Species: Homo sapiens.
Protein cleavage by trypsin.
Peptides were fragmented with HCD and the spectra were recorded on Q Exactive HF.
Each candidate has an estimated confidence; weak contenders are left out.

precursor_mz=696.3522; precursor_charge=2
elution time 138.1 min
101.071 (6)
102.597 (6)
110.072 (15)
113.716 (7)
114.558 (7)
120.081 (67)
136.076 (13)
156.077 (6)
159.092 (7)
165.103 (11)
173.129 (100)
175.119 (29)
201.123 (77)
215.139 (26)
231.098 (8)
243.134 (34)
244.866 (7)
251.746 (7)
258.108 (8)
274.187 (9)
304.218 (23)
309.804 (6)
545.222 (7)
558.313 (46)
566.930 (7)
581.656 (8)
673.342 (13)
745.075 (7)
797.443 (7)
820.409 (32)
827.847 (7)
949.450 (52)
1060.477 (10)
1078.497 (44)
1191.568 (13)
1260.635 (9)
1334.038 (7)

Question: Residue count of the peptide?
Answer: The peptide is 11 residues long.

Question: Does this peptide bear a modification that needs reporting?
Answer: None to report.

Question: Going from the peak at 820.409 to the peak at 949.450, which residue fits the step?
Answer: The spacing comes out at 129.041. That corresponds to glutamate (E), residue mass 129.043.

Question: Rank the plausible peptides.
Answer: SLLEEFDFHVR - very high, 99%

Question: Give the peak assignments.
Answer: 175.119 = y1; 274.187 = y2; 558.313 = y4; 673.342 = y5; 820.409 = y6; 949.450 = y7; 1078.497 = y8; 1191.568 = y9; 201.123 = b2; 1060.477 = y8-H2O; 173.129 = a2; 215.139 = internal LE-CO; 243.134 = internal LE; 110.072 = immonium H; 120.081 = immonium F

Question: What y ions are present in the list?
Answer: y1, y2, y4, y5, y6, y7, y8 and y9.

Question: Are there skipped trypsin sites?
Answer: None.

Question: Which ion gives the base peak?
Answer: The ion a2 accounts for m/z 173.129: the first 2 residues (SL), charge 1+, minus CO.

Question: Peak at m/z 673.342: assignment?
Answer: The ion y5 gives the peak at m/z 673.342; it corresponds to the last 5 residues (DFHVR), charge 1+.